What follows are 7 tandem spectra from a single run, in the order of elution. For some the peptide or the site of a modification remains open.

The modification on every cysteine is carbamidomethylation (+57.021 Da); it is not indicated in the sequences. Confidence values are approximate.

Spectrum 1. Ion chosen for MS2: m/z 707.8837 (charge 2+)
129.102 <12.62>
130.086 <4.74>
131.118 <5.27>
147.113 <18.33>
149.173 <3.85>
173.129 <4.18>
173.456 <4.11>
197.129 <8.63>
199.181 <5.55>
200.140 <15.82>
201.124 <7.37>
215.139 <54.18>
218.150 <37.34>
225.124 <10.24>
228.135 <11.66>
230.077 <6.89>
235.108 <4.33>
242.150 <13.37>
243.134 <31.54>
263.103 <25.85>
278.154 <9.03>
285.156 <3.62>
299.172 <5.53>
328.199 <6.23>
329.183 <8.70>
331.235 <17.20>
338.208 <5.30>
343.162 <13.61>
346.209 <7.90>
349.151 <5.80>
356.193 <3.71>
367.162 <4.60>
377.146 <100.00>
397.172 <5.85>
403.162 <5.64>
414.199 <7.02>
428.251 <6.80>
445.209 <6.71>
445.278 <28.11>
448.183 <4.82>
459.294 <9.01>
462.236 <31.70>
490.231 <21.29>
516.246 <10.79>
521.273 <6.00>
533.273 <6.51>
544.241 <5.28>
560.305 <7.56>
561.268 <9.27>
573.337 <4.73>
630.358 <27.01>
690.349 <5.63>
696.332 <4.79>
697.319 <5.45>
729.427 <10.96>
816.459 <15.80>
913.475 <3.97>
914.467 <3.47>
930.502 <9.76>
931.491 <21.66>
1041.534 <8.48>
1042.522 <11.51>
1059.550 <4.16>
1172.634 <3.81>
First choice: EIIQN(+0.98)SVGNLQAK
Reliability: 98%
Modified residues: deamidation on N5 | Formula: C60H103N17O22 | Error: +4.6 ppm | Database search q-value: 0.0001 | From protein: Autotransporter beta-domain protein (HMPREF0397_1283, D5RDJ8) | Location: 48-60
Peak labels: 129.102 -> y1-H2O, 130.086 -> y1-NH3, 147.113 -> y1, 200.140 -> y2-H2O, 201.124 -> y2-NH3, 215.139 -> a2, 218.150 -> y2, 225.124 -> b2-H2O, 243.134 -> b2, 285.156 -> GNL internal, 328.199 -> y3-H2O, 329.183 -> y3-NH3, 338.208 -> b3-H2O, 346.209 -> y3, 356.193 -> NLQ internal, 459.294 -> y4, 521.273 -> y10-H2O^2, 573.337 -> y5, 630.358 -> y6, 729.427 -> y7, 816.459 -> y8, 913.475 -> y9-H2O, 914.467 -> y9-NH3, 931.491 -> y9, 1041.534 -> y10-H2O, 1042.522 -> y10-NH3, 1059.550 -> y10, 1172.634 -> y11

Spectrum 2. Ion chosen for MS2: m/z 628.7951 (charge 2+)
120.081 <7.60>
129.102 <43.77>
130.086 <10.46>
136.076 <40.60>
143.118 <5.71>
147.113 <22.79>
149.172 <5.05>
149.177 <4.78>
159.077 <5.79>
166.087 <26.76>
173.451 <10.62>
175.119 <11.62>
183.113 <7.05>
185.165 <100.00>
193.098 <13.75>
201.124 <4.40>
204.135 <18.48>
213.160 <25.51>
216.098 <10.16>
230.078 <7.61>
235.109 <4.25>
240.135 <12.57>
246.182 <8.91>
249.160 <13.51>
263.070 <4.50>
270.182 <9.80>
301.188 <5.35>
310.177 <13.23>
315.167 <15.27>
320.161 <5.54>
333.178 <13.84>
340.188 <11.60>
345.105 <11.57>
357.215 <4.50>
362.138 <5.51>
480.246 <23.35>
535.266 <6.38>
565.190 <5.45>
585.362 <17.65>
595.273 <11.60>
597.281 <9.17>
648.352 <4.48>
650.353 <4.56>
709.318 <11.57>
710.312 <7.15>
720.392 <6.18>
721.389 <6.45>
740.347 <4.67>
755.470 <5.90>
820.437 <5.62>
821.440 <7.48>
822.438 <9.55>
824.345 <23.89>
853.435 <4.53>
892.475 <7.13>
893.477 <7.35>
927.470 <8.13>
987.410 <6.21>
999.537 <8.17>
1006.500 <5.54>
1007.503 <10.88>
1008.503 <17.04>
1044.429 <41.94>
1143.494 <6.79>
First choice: IVGYN(+0.98)NDFEGK
Reliability: 80%
Other candidates: IVGYNN(+0.98)DFEGK (20%)
Same sequence; the site is what is uncertain.
From protein: Polysaccharide deacetylase (HMPREF0397_1955, D5RFH0) | Location: 12-22
Peak labels, taking the likeliest candidate: 120.081 -> imm(F), 129.102 -> y1-H2O, 130.086 -> y1-NH3, 136.076 -> imm(Y), 147.113 -> y1, 185.165 -> a2, 204.135 -> y2, 213.160 -> b2, 230.078 -> N(+0.98)N internal, 270.182 -> b3, 315.167 -> y3-H2O, 320.161 -> VGY internal, 333.178 -> y3, 345.105 -> N(+0.98)ND internal, 480.246 -> y4, 595.273 -> y5, 709.318 -> y6, 824.345 -> y7, 987.410 -> y8, 1044.429 -> y9, 1143.494 -> y10

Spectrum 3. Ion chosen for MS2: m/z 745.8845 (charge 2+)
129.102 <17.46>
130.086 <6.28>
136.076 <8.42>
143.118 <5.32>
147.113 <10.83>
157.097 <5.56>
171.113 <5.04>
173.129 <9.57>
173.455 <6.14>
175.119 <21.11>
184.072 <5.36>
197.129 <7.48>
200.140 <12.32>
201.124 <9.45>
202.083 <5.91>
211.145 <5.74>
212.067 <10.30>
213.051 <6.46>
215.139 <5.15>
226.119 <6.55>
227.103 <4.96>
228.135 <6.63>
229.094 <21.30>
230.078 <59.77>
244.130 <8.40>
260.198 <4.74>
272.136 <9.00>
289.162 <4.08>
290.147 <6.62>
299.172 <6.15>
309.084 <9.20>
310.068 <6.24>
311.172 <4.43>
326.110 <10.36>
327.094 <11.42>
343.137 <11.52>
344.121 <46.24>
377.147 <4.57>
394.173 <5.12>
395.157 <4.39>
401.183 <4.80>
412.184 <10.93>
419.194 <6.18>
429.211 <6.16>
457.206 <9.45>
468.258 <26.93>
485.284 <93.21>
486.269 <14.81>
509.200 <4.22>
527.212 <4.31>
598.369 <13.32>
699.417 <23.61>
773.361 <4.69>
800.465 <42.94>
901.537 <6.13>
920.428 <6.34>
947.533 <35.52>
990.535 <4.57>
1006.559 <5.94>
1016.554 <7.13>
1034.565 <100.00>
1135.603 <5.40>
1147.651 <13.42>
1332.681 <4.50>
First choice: NN(+0.98)NISFTTIPVNR
Reliability: 45%
Other candidates: N(+0.98)NNISFTTIPVNR (40%); NNN(+0.98)ISFTTIPVNR (10%)
Same sequence; the site is what is uncertain.
From protein: Pyridoxamine 5'-phosphate oxidase family protein (pdxH, D5RES8) | Location: 60-72
Peak labels, taking the likeliest candidate: 173.129 -> IS-CO internal, 175.119 -> y1, 197.129 -> PV internal, 200.140 -> NI-CO internal, 201.124 -> IS internal, 202.083 -> a2, 211.145 -> IP internal, 212.067 -> b2-H2O, 213.051 -> b2-NH3, 215.139 -> TI internal, 228.135 -> NI internal, 230.078 -> b2, 272.136 -> y2-NH3, 289.162 -> y2, 311.172 -> PVN internal, 326.110 -> b3-H2O, 327.094 -> b3-NH3, 344.121 -> b3, 429.211 -> a4, 457.206 -> b4, 468.258 -> y4-NH3, 485.284 -> y4, 527.212 -> b5-NH3, 598.369 -> y5, 699.417 -> y6, 800.465 -> y7, 947.533 -> y8, 1016.554 -> y9-H2O, 1034.565 -> y9, 1147.651 -> y10

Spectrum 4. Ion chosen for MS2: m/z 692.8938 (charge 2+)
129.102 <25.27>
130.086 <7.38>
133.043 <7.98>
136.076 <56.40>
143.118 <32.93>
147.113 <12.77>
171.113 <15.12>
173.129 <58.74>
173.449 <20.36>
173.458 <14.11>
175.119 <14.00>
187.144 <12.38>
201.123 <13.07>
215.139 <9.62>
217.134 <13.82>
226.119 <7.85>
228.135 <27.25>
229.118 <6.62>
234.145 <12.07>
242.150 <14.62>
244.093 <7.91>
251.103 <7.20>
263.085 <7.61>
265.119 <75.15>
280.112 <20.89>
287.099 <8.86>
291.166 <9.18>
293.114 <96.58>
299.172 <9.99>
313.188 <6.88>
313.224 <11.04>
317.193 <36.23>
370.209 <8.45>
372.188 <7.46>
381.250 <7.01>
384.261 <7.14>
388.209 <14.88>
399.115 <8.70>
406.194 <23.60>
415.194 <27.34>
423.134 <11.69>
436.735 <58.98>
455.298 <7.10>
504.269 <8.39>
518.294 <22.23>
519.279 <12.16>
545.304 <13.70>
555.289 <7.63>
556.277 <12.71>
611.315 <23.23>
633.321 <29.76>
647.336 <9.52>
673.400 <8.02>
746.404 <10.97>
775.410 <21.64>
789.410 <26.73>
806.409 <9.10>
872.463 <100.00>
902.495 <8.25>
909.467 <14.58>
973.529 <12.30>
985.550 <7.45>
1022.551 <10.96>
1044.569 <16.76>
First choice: GIGIAALGVN(+0.98)GNISK
Reliability: 90%
Other candidates: GIGIAALGVNGN(+0.98)ISK (5%)
Same sequence; the site is what is uncertain.
Modified residues: deamidation on N10 | Formula: C60H105N17O20 | Error: +0.6 ppm | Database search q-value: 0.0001 | From protein: Outer membrane autotransporter barrel domain protein (HMPREF0397_1639, D5REK4) | Location: 2244-2258
Peak labels, taking the likeliest candidate: 129.102 -> y1-H2O, 130.086 -> y1-NH3, 143.118 -> a2, 147.113 -> y1, 171.113 -> b2, 228.135 -> b3, 234.145 -> y2, 518.294 -> y5, 633.321 -> y6, 789.410 -> y8, 902.495 -> y9, 973.529 -> y10, 1044.569 -> y11

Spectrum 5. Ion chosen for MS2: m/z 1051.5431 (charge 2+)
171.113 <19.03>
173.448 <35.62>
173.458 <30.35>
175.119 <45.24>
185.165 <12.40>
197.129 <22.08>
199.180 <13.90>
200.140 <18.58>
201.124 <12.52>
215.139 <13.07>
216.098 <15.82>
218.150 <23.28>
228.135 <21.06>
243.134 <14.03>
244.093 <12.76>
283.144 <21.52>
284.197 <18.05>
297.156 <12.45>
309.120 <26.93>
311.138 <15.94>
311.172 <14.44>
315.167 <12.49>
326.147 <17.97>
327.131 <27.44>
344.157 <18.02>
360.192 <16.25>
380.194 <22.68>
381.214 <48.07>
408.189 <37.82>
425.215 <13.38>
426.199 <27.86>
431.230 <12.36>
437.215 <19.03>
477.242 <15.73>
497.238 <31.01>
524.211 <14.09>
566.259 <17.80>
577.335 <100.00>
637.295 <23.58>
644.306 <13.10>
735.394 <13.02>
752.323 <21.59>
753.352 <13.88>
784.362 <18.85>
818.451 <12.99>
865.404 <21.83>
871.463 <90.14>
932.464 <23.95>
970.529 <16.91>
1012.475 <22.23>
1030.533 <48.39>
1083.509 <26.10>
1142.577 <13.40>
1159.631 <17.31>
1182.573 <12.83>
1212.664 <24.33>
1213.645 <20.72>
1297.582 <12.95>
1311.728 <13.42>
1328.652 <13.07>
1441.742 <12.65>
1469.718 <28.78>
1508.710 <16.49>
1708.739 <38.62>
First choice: QGGTVAFIDAEHALDPVYAK
Reliability: 90%
Modified residues: none | Formula: C95H144N24O30 | Error: +11.2 ppm | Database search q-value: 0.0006 | From protein: Protein RecA (recA, Q8RFY0) | Location: 100-119
Peak labels: 200.140 -> y2-H2O, 201.124 -> y2-NH3, 216.098 -> GGT internal, 218.150 -> y2, 315.167 -> GGTV internal, 326.147 -> b4-H2O, 327.131 -> b4-NH3, 344.157 -> b4, 360.192 -> PVY internal, 381.214 -> y3, 425.215 -> b5-H2O, 426.199 -> b5-NH3, 431.230 -> PVYA internal, 437.215 -> HALD internal, 497.238 -> b6-NH3, 577.335 -> y5, 644.306 -> b7-NH3, 1142.577 -> y10, 1328.652 -> y12, 1441.742 -> y13, 1508.710 -> b15-NH3

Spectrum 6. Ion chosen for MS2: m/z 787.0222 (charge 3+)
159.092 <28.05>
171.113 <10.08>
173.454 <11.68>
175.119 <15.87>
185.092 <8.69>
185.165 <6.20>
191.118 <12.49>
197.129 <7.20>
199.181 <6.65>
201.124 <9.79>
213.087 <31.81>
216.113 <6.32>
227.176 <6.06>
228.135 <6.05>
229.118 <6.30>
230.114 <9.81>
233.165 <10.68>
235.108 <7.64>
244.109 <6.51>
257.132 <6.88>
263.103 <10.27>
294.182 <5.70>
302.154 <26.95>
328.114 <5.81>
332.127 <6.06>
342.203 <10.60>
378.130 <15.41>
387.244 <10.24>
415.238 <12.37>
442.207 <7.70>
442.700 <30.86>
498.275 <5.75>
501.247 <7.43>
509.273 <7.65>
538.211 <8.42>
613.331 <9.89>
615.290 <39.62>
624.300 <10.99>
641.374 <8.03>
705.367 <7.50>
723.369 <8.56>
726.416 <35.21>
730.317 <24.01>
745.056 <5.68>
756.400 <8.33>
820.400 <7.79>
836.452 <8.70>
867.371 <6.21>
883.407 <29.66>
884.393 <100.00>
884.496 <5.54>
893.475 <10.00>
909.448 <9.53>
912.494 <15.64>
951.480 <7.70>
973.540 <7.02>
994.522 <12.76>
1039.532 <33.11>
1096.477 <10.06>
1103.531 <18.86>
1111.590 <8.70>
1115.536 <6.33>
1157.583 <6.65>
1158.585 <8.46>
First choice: IGMILTQEFDDPDPGN(+0.98)NYYR
Reliability: 85%
Modified residues: deamidation on N16 | Formula: C104H151N25O36S | Error: -1.1 ppm | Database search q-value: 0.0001 | From protein: Autotransporter beta-domain protein (HMPREF0397_1283, D5RDJ8) | Location: 503-522
Peak labels: 171.113 -> b2, 175.119 -> y1, 302.154 -> b3, 328.114 -> DDP internal, 378.130 -> FDD internal, 387.244 -> a4, 415.238 -> b4, 442.700 -> y7^2, 501.247 -> y3, 615.290 -> y4, 730.317 -> y5, 867.371 -> y7-NH3, 884.393 -> y7, 1096.477 -> y9

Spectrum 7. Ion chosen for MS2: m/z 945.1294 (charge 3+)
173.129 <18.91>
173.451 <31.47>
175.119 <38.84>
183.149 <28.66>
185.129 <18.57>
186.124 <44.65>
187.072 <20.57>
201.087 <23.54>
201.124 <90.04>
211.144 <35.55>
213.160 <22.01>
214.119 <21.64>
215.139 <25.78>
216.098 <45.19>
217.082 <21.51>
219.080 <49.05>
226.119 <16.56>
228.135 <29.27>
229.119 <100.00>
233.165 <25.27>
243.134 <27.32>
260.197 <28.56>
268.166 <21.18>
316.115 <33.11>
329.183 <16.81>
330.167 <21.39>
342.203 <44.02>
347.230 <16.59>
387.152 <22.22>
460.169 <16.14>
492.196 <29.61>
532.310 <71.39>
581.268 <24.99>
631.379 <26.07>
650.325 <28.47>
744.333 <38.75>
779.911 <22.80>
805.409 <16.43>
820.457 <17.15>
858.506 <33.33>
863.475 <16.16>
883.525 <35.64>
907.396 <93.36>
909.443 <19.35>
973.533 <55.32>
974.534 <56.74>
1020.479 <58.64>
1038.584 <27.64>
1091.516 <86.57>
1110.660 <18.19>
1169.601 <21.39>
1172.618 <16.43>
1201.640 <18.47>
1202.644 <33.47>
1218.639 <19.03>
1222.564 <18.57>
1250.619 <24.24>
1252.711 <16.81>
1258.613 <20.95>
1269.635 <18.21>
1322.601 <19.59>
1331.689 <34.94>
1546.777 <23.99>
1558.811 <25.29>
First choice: NVGIEHPLYSASLNNMAIYYYNER with an M+2 precursor
Reliability: 90%
Modified residues: none | Formula: C127H187N33O39S | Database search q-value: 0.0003 | From protein: Tetratricopeptide repeat protein (HMPREF0397_1312, D5RDM7) | Location: 205-228
Peak labels: 175.119 -> y1, 186.124 -> a2, 214.119 -> b2, 581.268 -> y4, 650.325 -> b6, 744.333 -> y5, 805.409 -> b15^2, 907.396 -> y6, 1020.479 -> y7, 1091.516 -> y8, 1222.564 -> y9, 1250.619 -> b12-H2O

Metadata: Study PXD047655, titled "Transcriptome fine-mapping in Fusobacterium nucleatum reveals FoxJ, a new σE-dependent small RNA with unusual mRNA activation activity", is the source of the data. Taxonomy: Fusobacterium nucleatum subsp. nucleatum ATCC 23726. Recorded for this sample: strain: ATCC 23726; material: cells; genome: NZ_CP028109.1. The protein sample was treated with trypsin for digestion. MS2 spectra: HCD, acquired on Orbitrap Fusion.